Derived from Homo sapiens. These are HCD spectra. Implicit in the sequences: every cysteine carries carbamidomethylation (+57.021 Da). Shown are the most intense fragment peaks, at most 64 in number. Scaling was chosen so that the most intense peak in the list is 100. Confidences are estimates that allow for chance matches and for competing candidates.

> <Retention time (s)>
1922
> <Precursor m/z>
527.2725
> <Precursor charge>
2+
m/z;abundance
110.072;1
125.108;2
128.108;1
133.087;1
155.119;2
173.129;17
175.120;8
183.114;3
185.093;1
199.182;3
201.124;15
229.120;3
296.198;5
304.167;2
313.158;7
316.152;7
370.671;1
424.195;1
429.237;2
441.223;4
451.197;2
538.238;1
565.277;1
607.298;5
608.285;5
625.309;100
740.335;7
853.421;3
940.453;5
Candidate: LSLDPSHER [very high, 99%]
Formula: C44H72N14O16; Theoretical neutral mass: 1052.5251 Da; Intensity explained: 93%; Species: Homo sapiens
Peak annotations: 110.072 is H immonium; 173.129 is a(2); 175.120 is y(1); 183.114 is b(2)-H2O; 185.093 is PS internal; 201.124 is b(2); 229.120 is LD internal; 296.198 is b(3)-H2O; 313.158 is y(5)++; 316.152 is SLD internal; 370.671 is y(6)++; 424.195 is y(3)-NH3; 429.237 is b(4); 441.223 is y(3); 451.197 is PSHE internal; 607.298 is y(5)-H2O; 608.285 is y(5)-NH3; 625.309 is y(5); 740.335 is y(6); 853.421 is y(7); 940.453 is y(8)